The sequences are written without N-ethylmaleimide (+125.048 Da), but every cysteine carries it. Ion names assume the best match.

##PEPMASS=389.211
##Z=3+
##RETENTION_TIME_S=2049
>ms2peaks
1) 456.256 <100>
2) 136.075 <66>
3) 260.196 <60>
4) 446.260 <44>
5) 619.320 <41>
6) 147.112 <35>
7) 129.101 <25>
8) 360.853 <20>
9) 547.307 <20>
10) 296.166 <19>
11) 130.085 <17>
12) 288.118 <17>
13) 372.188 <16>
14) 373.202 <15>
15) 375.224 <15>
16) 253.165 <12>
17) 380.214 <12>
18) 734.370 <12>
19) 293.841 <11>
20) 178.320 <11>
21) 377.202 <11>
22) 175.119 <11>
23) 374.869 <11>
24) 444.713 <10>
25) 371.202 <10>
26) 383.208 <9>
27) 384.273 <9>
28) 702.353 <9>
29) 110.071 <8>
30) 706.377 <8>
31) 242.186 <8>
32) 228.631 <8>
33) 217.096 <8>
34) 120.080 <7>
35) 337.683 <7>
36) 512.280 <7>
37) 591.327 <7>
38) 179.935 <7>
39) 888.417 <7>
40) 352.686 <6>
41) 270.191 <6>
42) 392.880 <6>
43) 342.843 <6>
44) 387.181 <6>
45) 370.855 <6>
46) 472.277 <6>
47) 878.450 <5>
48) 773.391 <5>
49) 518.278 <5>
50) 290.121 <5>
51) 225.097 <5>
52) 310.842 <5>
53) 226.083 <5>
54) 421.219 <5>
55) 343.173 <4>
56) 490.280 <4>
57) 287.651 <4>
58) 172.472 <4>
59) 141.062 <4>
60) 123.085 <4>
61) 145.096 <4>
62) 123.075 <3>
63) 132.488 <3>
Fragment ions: 147.112 = y1 +K | 260.196 = y2 +L | 375.224 = y3 +D | 446.260 = y4 +A | 547.307 = y5 +T | 270.191 = b2 +IR | 456.256 = b4 +AD | 228.631 = b4^2 | 619.320 = b5 +Y | 129.101 = y1-H2O | 130.085 = y1-NH3 | 242.186 = y2-H2O | 253.165 = b2-NH3 | 702.353 = b6-H2O | 773.391 = b7-H2O | 888.417 = b8-H2O | 444.713 = b8-H2O^2 | 591.327 = a5 | 383.208 = prec-H2O^3 | 288.118 = internal TAD | 343.173 = internal RAD | 136.075 = Imm-Y
Possible peptides:
  IRADYTADLK, almost certain, 99%
Elemental formula: C51H84N14O17
Calculated mass: 1164.6139 Da
Explained intensity: 62%
Bond coverage: 7 of 9
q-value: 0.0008

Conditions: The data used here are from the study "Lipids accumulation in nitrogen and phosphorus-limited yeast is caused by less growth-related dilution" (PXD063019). Species in the dataset: Yarrowia lipolytica and Rhodotorula toruloides. Recorded for this sample: strain: IFO0880; material: cells; method: label-free data-dependent acquisition, Orbitrap Fusion Lumos. The proteins had been digested by trypsin. Dissociation method: HCD.